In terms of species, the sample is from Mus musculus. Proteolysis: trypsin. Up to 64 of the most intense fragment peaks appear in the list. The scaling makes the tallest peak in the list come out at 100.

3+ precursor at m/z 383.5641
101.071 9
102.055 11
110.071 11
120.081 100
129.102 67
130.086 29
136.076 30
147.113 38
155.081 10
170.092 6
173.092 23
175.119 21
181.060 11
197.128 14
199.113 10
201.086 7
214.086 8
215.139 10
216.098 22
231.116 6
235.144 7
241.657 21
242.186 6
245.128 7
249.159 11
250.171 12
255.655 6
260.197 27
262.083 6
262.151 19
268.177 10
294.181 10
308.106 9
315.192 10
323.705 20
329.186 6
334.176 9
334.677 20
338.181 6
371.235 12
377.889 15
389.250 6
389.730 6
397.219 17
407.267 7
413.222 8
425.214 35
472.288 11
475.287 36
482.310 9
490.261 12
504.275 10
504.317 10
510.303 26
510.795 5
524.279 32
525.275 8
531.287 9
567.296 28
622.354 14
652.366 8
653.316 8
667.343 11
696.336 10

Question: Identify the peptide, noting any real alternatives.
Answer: KRELFSQIK (0.99)

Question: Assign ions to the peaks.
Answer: {"147.113": "y1", "260.197": "y2", "475.287": "y4", "622.354": "y5", "510.795": "y8++", "129.102": "y1-H2O", "130.086": "y1-NH3", "242.186": "y2-H2O", "268.177": "b2-NH3", "397.219": "b3-NH3", "199.113": "b3-NH3++", "510.303": "b4-NH3", "255.655": "b4-NH3++", "329.186": "b5-NH3++", "377.889": "precursor-NH3+++", "101.071": "imm(Q)", "102.055": "imm(E)", "120.081": "imm(F)"}

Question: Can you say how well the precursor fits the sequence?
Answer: theoretical_mz=383.5644; error=-0.8 ppm.